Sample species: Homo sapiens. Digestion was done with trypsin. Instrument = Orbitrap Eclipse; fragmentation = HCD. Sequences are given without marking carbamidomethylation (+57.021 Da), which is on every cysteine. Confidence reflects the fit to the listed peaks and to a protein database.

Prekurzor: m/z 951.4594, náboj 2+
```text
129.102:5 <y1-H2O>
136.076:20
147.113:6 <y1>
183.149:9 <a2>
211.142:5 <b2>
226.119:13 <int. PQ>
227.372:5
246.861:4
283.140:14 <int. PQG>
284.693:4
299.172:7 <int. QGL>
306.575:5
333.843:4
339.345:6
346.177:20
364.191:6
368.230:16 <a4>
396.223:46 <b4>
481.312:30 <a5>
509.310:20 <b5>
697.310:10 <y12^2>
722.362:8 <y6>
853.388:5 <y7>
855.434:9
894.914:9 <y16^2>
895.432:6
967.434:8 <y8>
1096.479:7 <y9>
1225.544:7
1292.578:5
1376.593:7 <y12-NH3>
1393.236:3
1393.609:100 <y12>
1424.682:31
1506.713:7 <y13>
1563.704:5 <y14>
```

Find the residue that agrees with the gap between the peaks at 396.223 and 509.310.
The gap equals 113.087 and corresponds to leucine or isoleucine (L/I), which has a residue mass of 113.084.

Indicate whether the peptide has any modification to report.
No reportable modification.

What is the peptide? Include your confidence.
- LPQGLPAEENMSNTCLK (prob. 99%)

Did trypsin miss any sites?
It has none.

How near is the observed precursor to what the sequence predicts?
Compared with the calculated m/z (951.4584), the error amounts to +1.0 ppm.

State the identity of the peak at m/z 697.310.
That's y12^2 at m/z 697.310, in other words the last 12 residues (PAEENMSNTCLK), charge 2+.

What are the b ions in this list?
b2, b4 and b5.